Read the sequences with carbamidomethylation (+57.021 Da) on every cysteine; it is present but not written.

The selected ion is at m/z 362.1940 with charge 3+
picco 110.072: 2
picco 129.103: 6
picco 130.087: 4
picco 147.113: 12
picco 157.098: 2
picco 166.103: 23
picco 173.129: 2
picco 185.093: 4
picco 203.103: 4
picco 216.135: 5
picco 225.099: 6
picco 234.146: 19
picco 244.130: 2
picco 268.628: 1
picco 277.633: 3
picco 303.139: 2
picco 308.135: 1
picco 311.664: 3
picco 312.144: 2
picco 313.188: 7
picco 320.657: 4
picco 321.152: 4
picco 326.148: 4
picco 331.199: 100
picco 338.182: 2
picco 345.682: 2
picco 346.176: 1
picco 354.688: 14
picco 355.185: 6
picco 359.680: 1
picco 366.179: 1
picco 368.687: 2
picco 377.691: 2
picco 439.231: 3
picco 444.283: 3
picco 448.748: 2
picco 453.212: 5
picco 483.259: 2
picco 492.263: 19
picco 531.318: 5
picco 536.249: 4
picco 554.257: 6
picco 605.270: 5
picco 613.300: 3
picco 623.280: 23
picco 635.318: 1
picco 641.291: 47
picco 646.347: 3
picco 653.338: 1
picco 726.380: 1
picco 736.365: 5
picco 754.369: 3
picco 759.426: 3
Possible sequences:
1. TSHLDSLPSK (prob. 0.99)
Chemical formula: C46H77N13O17
Monoisotopic mass: 1083.5560 Da
Precursor error: +3.8 ppm
Intensity explained: 88%
Bonds covered: 9 of 9
Protein match: Zinc finger CW-type PWWP domain protein 1 (ZCWPW1, Q9H0M4)
Residues: 348-357
Peak identities:
imm(H) 110.072
y1-H2O 129.103
y1-NH3 130.087
y1 147.113
y3-H2O 2+ 157.098
y3 2+ 166.103
int PS 185.093
y2-H2O 216.135
int SH 225.099
y2 234.146
b5-H2O 2+ 268.628
b5 2+ 277.633
b3-H2O 308.135
b6-H2O 2+ 312.144
y3-H2O 313.188
b6 2+ 321.152
b3 326.148
y3 331.199
int SHL 338.182
int HLD 366.179
b7-H2O 2+ 368.687
b7 2+ 377.691
b4 439.231
y4 444.283
y8 2+ 448.748
int SHLD 453.212
y9-H2O 2+ 483.259
y9 2+ 492.263
y5 531.318
b5-H2O 536.249
b5 554.257
a6 613.300
b6-H2O 623.280
b6 641.291
y6 646.347
a7 726.380
b7-H2O 736.365
b7 754.369
y7 759.426

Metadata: This one is from Homo sapiens. Which fragmentation method? HCD.